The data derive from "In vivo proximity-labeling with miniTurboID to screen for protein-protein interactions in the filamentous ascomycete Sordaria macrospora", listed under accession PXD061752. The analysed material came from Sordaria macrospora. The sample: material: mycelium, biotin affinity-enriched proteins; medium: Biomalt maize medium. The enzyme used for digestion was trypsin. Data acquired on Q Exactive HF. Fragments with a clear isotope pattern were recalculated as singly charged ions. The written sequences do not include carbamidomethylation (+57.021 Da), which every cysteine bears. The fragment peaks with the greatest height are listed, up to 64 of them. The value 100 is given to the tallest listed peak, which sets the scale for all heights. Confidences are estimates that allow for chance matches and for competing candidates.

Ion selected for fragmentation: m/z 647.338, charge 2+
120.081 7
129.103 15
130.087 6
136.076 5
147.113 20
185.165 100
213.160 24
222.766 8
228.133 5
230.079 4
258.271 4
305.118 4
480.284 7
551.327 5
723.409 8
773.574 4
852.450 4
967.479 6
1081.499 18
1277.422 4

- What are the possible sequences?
  VLNDETAAGYLK
Conf.: 0.99

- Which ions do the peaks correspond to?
  129.103: y1-H2O+, 130.087: y1-NH3+, 136.076: Y immonium, 147.113: y1+, 185.165: a2+, 213.160: b2+, 230.079: int(ND), 480.284: y4+, 551.327: y5+, 723.409: y7+, 852.450: y8+, 967.479: y9+

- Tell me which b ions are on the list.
  b2.

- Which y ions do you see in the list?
  y1, y4, y5, y7, y8 and y9.

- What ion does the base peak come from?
  You are looking at a2+ at m/z 185.165, which corresponds to the first 2 residues (VL), charge 1+, minus CO.

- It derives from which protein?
  asparagine--tRNA ligase (SMACR_02218, A0A8S8ZUV0), residues 395 to 406.